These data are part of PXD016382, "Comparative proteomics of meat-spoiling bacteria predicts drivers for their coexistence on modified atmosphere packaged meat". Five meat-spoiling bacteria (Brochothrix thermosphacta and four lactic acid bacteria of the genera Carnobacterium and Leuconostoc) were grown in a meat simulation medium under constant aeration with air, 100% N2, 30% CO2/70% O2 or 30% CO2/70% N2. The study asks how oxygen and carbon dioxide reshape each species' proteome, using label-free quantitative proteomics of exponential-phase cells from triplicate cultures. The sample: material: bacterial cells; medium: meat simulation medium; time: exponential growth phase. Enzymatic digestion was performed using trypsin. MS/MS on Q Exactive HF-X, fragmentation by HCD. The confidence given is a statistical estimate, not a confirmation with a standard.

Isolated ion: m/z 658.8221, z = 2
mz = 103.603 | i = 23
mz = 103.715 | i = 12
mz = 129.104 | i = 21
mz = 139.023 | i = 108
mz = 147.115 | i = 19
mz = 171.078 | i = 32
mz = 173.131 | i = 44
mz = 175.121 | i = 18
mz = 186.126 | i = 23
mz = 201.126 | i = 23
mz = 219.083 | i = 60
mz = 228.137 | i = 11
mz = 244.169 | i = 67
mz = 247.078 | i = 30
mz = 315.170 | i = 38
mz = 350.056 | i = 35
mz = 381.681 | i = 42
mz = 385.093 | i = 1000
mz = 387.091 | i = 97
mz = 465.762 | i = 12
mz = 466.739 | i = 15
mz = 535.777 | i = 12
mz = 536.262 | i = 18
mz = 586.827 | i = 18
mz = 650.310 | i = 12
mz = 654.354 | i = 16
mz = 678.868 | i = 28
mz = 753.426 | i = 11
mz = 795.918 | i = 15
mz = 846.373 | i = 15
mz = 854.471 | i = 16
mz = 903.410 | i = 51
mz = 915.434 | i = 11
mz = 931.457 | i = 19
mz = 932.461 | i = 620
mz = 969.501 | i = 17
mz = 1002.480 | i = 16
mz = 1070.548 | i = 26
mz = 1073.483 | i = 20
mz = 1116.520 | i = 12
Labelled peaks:
- 129.104: y1-H2O
- 147.115: y1
- 173.131: a2
- 186.126: y2-H2O
- 201.126: b2
- 315.170: b3
- 650.310: parent-NH3 2+
- 903.410: y9
- 1002.480: y10
- 1116.520: y11
Best hit: SLNVGSMAHSEGK
Probability: 0.90
Also possible: -
Chemical formula: C53H89N17O20S | Calculated mass: 1315.6190 Da | Error: +8.0 ppm | Share of listed intensity explained: 10% | Cleavages seen: 4 of 12 | Precursor neutral mass: 1315.630 Da | Order taken from the database: S1-L2, G5-G12